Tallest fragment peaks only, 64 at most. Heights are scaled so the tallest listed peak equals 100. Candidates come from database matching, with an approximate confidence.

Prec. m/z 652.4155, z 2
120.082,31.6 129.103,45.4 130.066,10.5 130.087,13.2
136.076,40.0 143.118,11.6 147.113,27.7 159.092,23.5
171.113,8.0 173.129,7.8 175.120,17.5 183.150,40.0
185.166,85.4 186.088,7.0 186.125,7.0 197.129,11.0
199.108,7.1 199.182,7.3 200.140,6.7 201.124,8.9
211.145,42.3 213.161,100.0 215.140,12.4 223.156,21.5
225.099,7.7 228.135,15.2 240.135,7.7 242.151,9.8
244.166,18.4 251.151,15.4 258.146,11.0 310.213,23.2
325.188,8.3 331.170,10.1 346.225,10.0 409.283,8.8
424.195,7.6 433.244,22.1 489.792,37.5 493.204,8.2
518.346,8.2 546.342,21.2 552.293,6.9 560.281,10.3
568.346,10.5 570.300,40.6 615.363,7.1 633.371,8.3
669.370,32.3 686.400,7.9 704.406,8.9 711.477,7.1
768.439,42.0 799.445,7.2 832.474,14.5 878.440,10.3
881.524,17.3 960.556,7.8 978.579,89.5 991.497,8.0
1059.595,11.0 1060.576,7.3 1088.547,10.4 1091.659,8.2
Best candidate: LVIPLVVHSAQK (fairly high)
Modifications: none
Precursor error: +10.8 ppm
Bonds covered: 8 of 11
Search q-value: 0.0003
Measured neutral mass: 1302.816 Da
Peak annotations:
120.082,31.6 [unassigned] 129.103,45.4 [y1-H2O] 130.066,10.5 [unassigned] 130.087,13.2 [y1-NH3]
136.076,40.0 [unassigned] 143.118,11.6 [unassigned] 147.113,27.7 [y1] 159.092,23.5 [unassigned]
171.113,8.0 [unassigned] 173.129,7.8 [unassigned] 175.120,17.5 [unassigned] 183.150,40.0 [internal IP-CO]
185.166,85.4 [a2] 186.088,7.0 [unassigned] 186.125,7.0 [unassigned] 197.129,11.0 [unassigned]
199.108,7.1 [unassigned] 199.182,7.3 [unassigned] 200.140,6.7 [unassigned] 201.124,8.9 [unassigned]
211.145,42.3 [internal IP] 213.161,100.0 [b2] 215.140,12.4 [unassigned] 223.156,21.5 [unassigned]
225.099,7.7 [internal HS] 228.135,15.2 [unassigned] 240.135,7.7 [unassigned] 242.151,9.8 [unassigned]
244.166,18.4 [unassigned] 251.151,15.4 [unassigned] 258.146,11.0 [y2-NH3] 310.213,23.2 [internal VIP]
325.188,8.3 [unassigned] 331.170,10.1 [unassigned] 346.225,10.0 [unassigned] 409.283,8.8 [internal PLVV]
424.195,7.6 [internal HSAQ] 433.244,22.1 [y4] 489.792,37.5 [y9++] 493.204,8.2 [unassigned]
518.346,8.2 [unassigned] 546.342,21.2 [internal PLVVH] 552.293,6.9 [y5-H2O] 560.281,10.3 [unassigned]
568.346,10.5 [unassigned] 570.300,40.6 [y5] 615.363,7.1 [unassigned] 633.371,8.3 [internal PLVVHS]
669.370,32.3 [y6] 686.400,7.9 [unassigned] 704.406,8.9 [unassigned] 711.477,7.1 [unassigned]
768.439,42.0 [y7] 799.445,7.2 [unassigned] 832.474,14.5 [unassigned] 878.440,10.3 [unassigned]
881.524,17.3 [y8] 960.556,7.8 [unassigned] 978.579,89.5 [y9] 991.497,8.0 [unassigned]
1059.595,11.0 [unassigned] 1060.576,7.3 [unassigned] 1088.547,10.4 [unassigned] 1091.659,8.2 [y10]

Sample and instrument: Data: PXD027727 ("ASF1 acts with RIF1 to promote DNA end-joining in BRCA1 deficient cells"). Organism of origin: Homo sapiens. The sample: strain: HEK293T; material: cells; genotype: SFB tag knock-in at endogenous RIF1 N-terminus; treatment: bait: SFB-RIF1; extract: chromatin fraction, tandem affinity purification. The protein sample was treated with trypsin for digestion. Mass spectrometer: Q Exactive HF. Fragmentation method: HCD.